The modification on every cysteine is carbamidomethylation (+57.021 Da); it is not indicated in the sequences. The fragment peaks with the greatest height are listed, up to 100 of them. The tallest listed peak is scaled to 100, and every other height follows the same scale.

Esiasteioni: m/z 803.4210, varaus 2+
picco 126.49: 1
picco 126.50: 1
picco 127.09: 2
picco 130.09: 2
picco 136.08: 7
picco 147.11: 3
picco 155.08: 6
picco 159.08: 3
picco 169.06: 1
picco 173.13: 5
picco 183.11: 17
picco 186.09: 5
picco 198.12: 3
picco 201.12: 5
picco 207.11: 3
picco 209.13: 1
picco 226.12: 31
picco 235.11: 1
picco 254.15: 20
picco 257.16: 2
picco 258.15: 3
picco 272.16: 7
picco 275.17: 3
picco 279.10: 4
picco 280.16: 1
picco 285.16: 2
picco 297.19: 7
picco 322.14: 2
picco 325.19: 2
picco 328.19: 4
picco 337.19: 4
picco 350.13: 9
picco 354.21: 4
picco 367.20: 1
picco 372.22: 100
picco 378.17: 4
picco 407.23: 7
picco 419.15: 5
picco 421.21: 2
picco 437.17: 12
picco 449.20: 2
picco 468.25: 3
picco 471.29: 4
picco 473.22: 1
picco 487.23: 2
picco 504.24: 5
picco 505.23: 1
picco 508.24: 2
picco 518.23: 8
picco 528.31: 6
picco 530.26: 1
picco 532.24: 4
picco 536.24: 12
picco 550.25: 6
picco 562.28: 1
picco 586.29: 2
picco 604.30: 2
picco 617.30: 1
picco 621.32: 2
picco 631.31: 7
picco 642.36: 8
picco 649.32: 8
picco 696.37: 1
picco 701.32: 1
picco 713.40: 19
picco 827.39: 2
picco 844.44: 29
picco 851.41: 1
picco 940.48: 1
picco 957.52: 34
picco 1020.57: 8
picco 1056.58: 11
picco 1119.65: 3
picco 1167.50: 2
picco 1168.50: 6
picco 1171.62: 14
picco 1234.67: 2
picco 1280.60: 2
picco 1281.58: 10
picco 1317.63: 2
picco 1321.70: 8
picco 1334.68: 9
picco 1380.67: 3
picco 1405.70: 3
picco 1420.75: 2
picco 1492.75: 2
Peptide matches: {"ISAYDVIMANGVPQK": "very strong, 99%"}
Elemental formula: C71H116N18O22S | Calculated mass: 1604.8232 Da | Precursor mass error: +2.6 ppm | Share of listed intensity explained: 70% | Bonds covered: 14 of 14 | Order taken from the database: none
Marked peaks: 130.09 y1-NH3, 136.08 immonium Y, 147.11 y1, 159.08 internal SA, 173.13 a2, 183.11 b2-H2O, 186.09 internal AN, 201.12 b2, 207.11 internal AY-CO, 235.11 internal AY, 254.15 b3-H2O, 257.16 y2-H2O, 258.15 y2-NH3, 272.16 b3, 275.17 y2, 279.10 internal YD, 322.14 internal SAY, 328.19 internal DVI, 350.13 internal AYD, 354.21 y3-H2O, 372.22 y3, 378.17 internal YDV, 437.17 internal SAYD, 449.20 internal AYDV, 471.29 y4, 528.31 y5, 532.24 b5-H2O, 550.25 b5, 621.32 a6, 631.31 b6-H2O, 642.36 y6, 649.32 b6, 696.37 y7-NH3, 713.40 y7, 827.39 y8-NH3, 844.44 y8, 940.48 y9-NH3, 957.52 y9, 1056.58 y10, 1171.62 y11, 1334.68 y12, 1405.70 y13, 1492.75 y14
Apparently also in the isolation window: GPAVLDDFTASYGYK (2+), giving 155.08 b2, 226.12 b3, 325.19 b4, 367.20 y3, 530.26 y4

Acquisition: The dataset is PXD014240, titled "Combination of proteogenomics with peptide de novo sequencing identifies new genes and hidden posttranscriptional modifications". Species: Sordaria macrospora. Sample conditions: strain: R19027 (wild type); genotype: wild type; genome: PRJNA391581; material: mycelium; time: 7 days; medium: BMM liquid medium; method: trypsin digestion, pH 8. enzyme=trypsin.